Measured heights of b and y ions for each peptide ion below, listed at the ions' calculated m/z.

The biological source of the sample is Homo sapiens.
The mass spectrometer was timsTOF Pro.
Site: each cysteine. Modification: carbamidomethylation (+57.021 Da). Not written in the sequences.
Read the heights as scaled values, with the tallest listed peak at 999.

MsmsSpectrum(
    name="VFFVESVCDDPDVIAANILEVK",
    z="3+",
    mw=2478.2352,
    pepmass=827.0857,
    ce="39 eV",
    x=np.array([358.221,375.224,394.213,429.258,488.308,493.281,601.392,622.324,641.374,698.888,709.356,715.435,786.472,808.424,857.509,968.455,970.593,1069.662,1083.482,1184.688,1198.509]),
    int=np.array([559,229,211,183,385,541,385,202,101,660,238,944,504,522,999,247,321,101,92,257,247]),
    label=["y6++","y3","b3","y8++","y4","b4","y5","b5","y12++","y13++","b6","y6","y7","b7","y8","b8","y9","y10","b9","y11","b10"]
)

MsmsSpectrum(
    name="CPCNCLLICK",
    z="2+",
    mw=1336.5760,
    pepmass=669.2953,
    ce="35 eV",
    x=np.array([307.143,418.121,420.228,533.312,646.396,692.195,805.279,806.426,918.363,920.469,1080.500,1177.553]),
    int=np.array([764,862,725,529,999,235,490,215,196,823,568,411]),
    label=["y2","b3","y3","y4","y5","b5","b6","y6","b7","y7","y8","y9"]
)

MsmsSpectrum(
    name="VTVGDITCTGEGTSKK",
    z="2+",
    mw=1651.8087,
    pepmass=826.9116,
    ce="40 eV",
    x=np.array([357.213,362.240,463.287,472.240,520.309,585.324,649.352,686.372,706.373,807.421,846.403,947.450,967.451,1068.499,1181.583,1296.610,1353.631]),
    int=np.array([100,109,427,999,917,118,200,500,509,490,536,91,500,844,572,100,309]),
    label=["b4","y3","y4","b5","y5","b6","y6","b7","y7","y8","b8","b9","y9","y10","y11","y12","y13"]
)

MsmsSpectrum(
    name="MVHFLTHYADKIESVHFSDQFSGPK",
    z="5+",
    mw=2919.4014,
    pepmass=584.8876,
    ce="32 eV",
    x=np.array([231.116,244.166,258.125,268.147,301.187,332.177,365.191,368.175,388.219,433.721,515.244,515.252,535.287,550.771,575.270,608.284,624.804,628.328,663.346,668.320,672.332,728.874,729.375,732.841,778.373,789.383,793.395,836.911,853.431,865.405,866.434,886.445,910.944,946.463,1012.473,1027.995,1028.509,1029.497,1100.535,1129.539,1149.532,1193.568,1248.601,1335.633,1343.656]),
    int=np.array([155,396,80,324,531,111,194,728,999,324,393,418,371,299,343,318,160,125,429,324,149,122,210,293,415,199,36,66,194,545,183,69,102,163,498,188,169,136,28,108,183,213,72,122,160]),
    label=["b2","y2","b4++","y5++","y3","y6++","b6++","b3","y4","b7++","b4","b8++","y5","b9++","y10++","b10++","y11++","b5","y6","y12++","b11++","b12++","b6","y13++","y7","y14++","b13++","b14++","y15++","y8","b7","b15++","y16++","y17++","y9","y18++","b17++","b8","b9","b19++","y10","b20++","y11","y12","b11"]
)

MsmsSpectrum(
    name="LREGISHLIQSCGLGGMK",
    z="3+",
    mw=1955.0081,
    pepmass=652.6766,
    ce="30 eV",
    x=np.array([278.153,335.175,392.196,397.219,399.235,453.761,456.257,505.280,510.303,562.302,569.341,574.333,617.849,656.373,694.345,697.864,722.332,726.375,793.432,809.364,811.428,839.938,905.459,906.516,937.423,1019.600,1050.507,1147.658,1163.591]),
    int=np.array([526,187,89,428,285,633,223,107,999,98,98,571,392,526,259,89,312,268,410,642,98,277,482,366,214,205,312,107,437]),
    label=["y2","y3","y4","b7++","b3","b8++","b4","y5","b9++","y6","b5","b10++","b11++","b6","y13++","b12++","y7","b13++","b7","y8","b15++","b16++","b17++","b8","y9","b9","y10","b10","y11"]
)

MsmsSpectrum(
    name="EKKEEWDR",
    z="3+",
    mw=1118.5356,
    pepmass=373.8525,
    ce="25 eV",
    x=np.array([258.145,290.146,386.240,431.706,476.225,515.282,605.268,734.310]),
    int=np.array([765,185,395,741,999,81,580,210]),
    label=["b2","y2","b3","y6++","y3","b4","y4","y5"]
)

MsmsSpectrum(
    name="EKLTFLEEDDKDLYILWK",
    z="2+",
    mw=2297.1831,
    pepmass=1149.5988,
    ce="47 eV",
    x=np.array([333.192,371.229,446.276,619.345,722.424,835.508,861.472,1078.630,1105.541,1576.774]),
    int=np.array([689,999,689,861,190,689,431,896,586,172]),
    label=["y2","b3","y3","b5","y5","y6","b7","y8","b9","b13"]
)

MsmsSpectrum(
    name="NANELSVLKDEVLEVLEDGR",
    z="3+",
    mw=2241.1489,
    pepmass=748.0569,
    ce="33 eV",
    x=np.array([232.140,300.130,347.167,409.206,429.173,476.210,589.294,607.307,656.841,688.362,713.383,728.357,757.907,777.904,807.441,817.405,827.438,841.441,850.957,907.499,930.489,969.536,972.020,1006.015,1029.042,1029.557,1064.560,1213.606,1273.627]),
    int=np.array([662,120,541,301,301,759,602,530,554,602,759,734,541,999,686,662,457,373,891,144,289,301,409,132,963,156,409,541,614]),
    label=["y2","b3","y3","y7++","b4","y4","y5","b11++","b12++","y6","b13++","b7","y13++","b14++","y14++","y7","b15++","b8","y15++","y16++","y8","b9","y17++","b18++","y18++","y9","y19++","b11","y11"]
)

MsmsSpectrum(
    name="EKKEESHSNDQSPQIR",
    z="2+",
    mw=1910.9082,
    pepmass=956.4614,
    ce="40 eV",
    x=np.array([386.240,513.314,515.282,955.448,957.475,1268.598,1526.683]),
    int=np.array([298,234,595,361,999,117,425]),
    label=["b3","y4","b4","b8","y8","y11","y13"]
)

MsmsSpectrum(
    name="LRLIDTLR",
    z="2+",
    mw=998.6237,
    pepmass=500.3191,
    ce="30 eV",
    x=np.array([288.203,496.361,504.278,617.362,712.435,730.446,825.519]),
    int=np.array([455,625,999,251,251,320,775]),
    label=["y2","b4","y4","y5","b6","y6","b7"]
)

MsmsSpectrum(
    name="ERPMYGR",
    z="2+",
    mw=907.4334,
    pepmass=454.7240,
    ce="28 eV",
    x=np.array([232.140,286.151,395.204,514.244,526.244,623.297,734.329]),
    int=np.array([392,134,317,285,473,999,140]),
    label=["y2","b2","y3","b4","y4","y5","b6"]
)

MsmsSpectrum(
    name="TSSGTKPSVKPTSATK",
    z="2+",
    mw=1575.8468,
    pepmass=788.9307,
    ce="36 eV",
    x=np.array([434.188,562.283,604.330,659.336,746.368,831.493,973.531,1015.578]),
    int=np.array([999,442,655,868,180,475,606,868]),
    label=["b5","b6","y6","b7","b8","y8","b10","y10"]
)

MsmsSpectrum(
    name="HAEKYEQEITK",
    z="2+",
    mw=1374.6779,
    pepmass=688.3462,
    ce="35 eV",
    x=np.array([209.103,248.160,338.146,361.245,466.241,490.287,618.346,629.304,747.388,758.347,886.405,910.452,1015.448,1038.547,1128.532,1167.589,1238.626]),
    int=np.array([572,580,393,521,768,640,470,179,999,213,256,444,196,188,188,188,410]),
    label=["b2","y2","b3","y3","b4","y4","y5","b5","y6","b6","b7","y7","b8","y8","b9","y9","y10"]
)

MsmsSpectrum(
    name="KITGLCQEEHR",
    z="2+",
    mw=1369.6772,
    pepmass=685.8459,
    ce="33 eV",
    x=np.array([312.178,441.220,513.340,570.263,698.322,858.352,971.436,1028.458,1129.505,1242.590]),
    int=np.array([804,585,877,512,926,999,536,560,244,536]),
    label=["y2","y3","b5","y4","y5","y6","y7","y8","y9","y10"]
)